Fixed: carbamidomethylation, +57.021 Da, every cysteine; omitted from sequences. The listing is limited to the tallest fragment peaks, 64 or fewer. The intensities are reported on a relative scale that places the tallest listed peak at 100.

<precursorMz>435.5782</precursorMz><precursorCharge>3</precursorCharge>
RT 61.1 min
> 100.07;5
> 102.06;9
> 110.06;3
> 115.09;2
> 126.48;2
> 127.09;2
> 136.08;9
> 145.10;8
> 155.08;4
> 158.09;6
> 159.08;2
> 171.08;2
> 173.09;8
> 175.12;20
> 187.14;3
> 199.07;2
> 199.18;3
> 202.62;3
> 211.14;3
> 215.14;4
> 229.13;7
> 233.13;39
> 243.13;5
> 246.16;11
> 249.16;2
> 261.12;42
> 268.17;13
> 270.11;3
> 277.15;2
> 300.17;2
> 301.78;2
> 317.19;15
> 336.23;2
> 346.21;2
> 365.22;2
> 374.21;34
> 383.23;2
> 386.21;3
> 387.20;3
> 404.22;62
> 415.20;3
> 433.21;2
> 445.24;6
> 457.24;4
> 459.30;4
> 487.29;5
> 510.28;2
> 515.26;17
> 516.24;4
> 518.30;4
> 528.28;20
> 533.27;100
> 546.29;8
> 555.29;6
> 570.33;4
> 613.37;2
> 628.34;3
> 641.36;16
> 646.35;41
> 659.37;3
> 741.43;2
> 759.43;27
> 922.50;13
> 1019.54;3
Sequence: ATIPYLIESAAR (99%)
Calculated monoisotopic mass: 1303.7136 Da; Share of listed intensity explained: 91%; Species: Sordaria macrospora; Neutral mass: 1303.713 Da; Order not fixed by the main ion series: A1-T2
Labelled peaks: 533.27 is y5+, 404.22 is y4+, 261.12 is internal PY, 646.35 is y6+, 233.13 is internal PY-CO, 374.21 is internal IPY, 759.43 is y7+, 528.28 is b5-H2O+, 175.12 is y1+, 515.26 is y5-H2O+, 641.36 is b6-H2O+, 317.19 is y3+, 922.50 is y8+, 268.17 is b3-H2O+, 246.16 is y2+, 102.06 is imm E, 136.08 is imm Y, 145.10 is a2+, 173.09 is b2+, 546.29 is b5+, 229.13 is y2-NH3+, 158.09 is y1-NH3+, 243.13 is internal IE, 487.29 is internal IPYL, 215.14 is internal TI, 518.30 is a5+, 155.08 is b2-H2O+, 516.24 is y5-NH3+, 628.34 is y6-H2O+, 1019.54 is y9+, 187.14 is internal TI-CO, 202.62 is y4++, 659.37 is b6+, 386.21 is y4-H2O+, 387.20 is y4-NH3+, 211.14 is internal IP, 383.23 is b4+, 159.08 is internal SA, 741.43 is y7-H2O+, 365.22 is b4-H2O+, 249.16 is internal YL-CO, 510.28 is y9++, 277.15 is internal YL, 300.17 is y3-NH3+

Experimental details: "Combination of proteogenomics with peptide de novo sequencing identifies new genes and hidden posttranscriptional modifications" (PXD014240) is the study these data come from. The analysed material came from Sordaria macrospora. Recorded for this sample: strain: R19027 (wild type); genotype: wild type; genome: PRJNA391581; material: mycelium; time: 7 days; medium: BMM liquid medium; method: trypsin digestion, pH 8. The enzyme used for digestion was trypsin.